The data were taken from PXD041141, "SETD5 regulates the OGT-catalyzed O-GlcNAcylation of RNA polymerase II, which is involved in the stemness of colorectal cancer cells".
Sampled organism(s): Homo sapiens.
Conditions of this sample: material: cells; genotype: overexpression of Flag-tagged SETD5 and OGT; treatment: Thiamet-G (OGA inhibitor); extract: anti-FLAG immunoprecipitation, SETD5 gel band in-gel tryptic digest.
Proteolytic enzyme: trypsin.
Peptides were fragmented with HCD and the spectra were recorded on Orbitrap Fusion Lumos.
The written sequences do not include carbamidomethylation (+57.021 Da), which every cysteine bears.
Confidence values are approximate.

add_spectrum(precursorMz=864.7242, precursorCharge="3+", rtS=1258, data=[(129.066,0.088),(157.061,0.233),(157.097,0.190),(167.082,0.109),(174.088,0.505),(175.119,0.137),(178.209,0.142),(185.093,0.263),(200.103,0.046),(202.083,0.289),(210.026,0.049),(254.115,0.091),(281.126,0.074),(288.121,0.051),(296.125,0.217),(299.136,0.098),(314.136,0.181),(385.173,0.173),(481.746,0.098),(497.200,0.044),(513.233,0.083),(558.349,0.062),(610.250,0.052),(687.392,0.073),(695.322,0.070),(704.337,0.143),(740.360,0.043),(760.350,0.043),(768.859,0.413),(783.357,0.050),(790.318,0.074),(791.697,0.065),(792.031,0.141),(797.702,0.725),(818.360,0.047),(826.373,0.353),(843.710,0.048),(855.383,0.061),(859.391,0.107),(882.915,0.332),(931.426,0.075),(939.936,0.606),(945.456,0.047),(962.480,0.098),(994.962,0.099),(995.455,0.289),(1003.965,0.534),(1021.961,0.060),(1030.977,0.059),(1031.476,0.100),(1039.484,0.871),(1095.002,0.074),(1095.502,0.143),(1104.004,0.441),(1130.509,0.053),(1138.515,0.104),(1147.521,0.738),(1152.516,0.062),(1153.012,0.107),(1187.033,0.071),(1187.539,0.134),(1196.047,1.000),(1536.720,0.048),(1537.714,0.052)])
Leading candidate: NSPSEAQNLDENTTEGW[Dioxidation]ENRIR
Probability: 85%
Close rivals: nothing close
Mods: dioxidation on W17; Elemental formula: C104H162N34O44; Calculated monoisotopic mass: 2591.1484 Da; Error: +0.9 ppm; Cleavages seen: 14 of 21; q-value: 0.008; From protein: Histone-lysine N-methyltransferase SETD5 (SETD5, Q9C0A6); Location: 190-211; Organism: Homo sapiens
Peaks accounted for:
- 157.10: internal SP-CO
- 167.08: internal SP-H2O
- 174.09: a2
- 175.12: y1
- 185.09: internal SP
- 200.10: internal AQ
- 202.08: b2
- 281.13: b3-H2O
- 288.12: internal SEA
- 296.13: internal PSE-H2O
- 299.14: b3
- 314.14: internal PSE
- 385.17: internal PSEA
- 481.75: y7++
- 497.20: b5-H2O
- 513.23: internal PSEAQ
- 558.35: y4
- 687.39: y5
- 704.34: y11++
- 760.35: y12-NH3++
- 768.86: y12++
- 797.70: y20+++
- 826.37: y13++
- 882.92: y14++
- 931.43: y15-NH3++
- 939.94: y15++
- 945.46: y7-NH3
- 962.48: y7
- 994.96: y16-H2O++
- 995.46: y16-NH3++
- 1003.97: y16++
- 1030.98: y17-NH3++
- 1031.48: y17-NH3++ isotope
- 1039.48: y17++
- 1095.00: y18-H2O++
- 1095.50: y18-NH3++
- 1104.00: y18++
- 1138.52: y19-H2O++
- 1147.52: y19++
- 1187.03: y20-H2O++
- 1187.54: y20-NH3++
- 1196.05: y20++
- 1536.72: y12
- 1537.71: y12 isotope